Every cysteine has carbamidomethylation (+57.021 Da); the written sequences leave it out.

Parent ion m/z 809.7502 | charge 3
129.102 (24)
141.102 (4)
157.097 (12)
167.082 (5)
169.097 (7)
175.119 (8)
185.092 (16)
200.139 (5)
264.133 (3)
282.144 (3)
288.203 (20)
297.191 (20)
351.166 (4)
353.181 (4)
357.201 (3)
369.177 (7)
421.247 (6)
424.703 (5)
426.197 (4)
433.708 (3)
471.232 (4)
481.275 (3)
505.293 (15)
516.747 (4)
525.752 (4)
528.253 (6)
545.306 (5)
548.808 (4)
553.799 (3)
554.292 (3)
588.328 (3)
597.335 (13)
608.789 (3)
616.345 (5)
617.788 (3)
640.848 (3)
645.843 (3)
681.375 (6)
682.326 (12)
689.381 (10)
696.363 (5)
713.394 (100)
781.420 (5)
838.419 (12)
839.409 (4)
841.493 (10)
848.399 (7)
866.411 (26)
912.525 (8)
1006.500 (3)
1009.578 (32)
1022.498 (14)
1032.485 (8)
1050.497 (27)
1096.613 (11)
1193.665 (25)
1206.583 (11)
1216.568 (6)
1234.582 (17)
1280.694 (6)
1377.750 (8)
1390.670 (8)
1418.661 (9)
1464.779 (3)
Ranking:
* AGGREGPGPSPSPSPSPAKPAGAELR: high, 99%
Modifications: none; Elemental formula: C103H167N33O35; Monoisotopic mass: 2426.2302 Da; Mass error: -0.6 ppm; Backbone bonds with an ion: 17 of 25; Neutral mass: 2426.229 Da; Residues the ladder does not order: A1-E5, P7-G8, P9-S10, G22-E24
Peak annotations: internal-PA-CO = 141.102 | internal-PS-CO = 157.097 | internal-PS-H2O = 167.082 | internal-PA = 169.097 | y1 = 175.119 | internal-PS = 185.092 | internal-AK = 200.139 | internal-PSP-H2O = 264.133 | internal-PSP = 282.144 | y2 = 288.203 | internal-PAK = 297.191 | internal-PSPA = 353.181 | y7(2+) = 357.201 | internal-PSPS = 369.177 | y8(2+) = 421.247 | b10-H2O(2+) = 424.703 | internal-PAGAE = 426.197 | b10(2+) = 433.708 | b5 = 471.232 | internal-PSPAK = 481.275 | y10(2+) = 505.293 | b12-H2O(2+) = 516.747 | b12(2+) = 525.752 | b6 = 528.253 | y5 = 545.306 | y11(2+) = 548.808 | y12-H2O(2+) = 588.328 | y12(2+) = 597.335 | b14-H2O(2+) = 608.789 | y6 = 616.345 | b14(2+) = 617.788 | y13(2+) = 640.848 | b8 = 682.326 | y14(2+) = 689.381 | y7-NH3 = 696.363 | y7 = 713.394 | y16(2+) = 781.420 | a10 = 838.419 | y8 = 841.493 | b10-H2O = 848.399 | b10 = 866.411 | y9 = 912.525 | y10 = 1009.578 | a12 = 1022.498 | b12-H2O = 1032.485 | b12 = 1050.497 | y11 = 1096.613 | y12 = 1193.665 | a14 = 1206.583 | b14-H2O = 1216.568 | b14 = 1234.582 | y13 = 1280.694 | y14 = 1377.750 | a16 = 1390.670 | b16 = 1418.661 | y15 = 1464.779

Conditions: Fragment ions were generated by HCD. Origin: chemical peptide synthesis.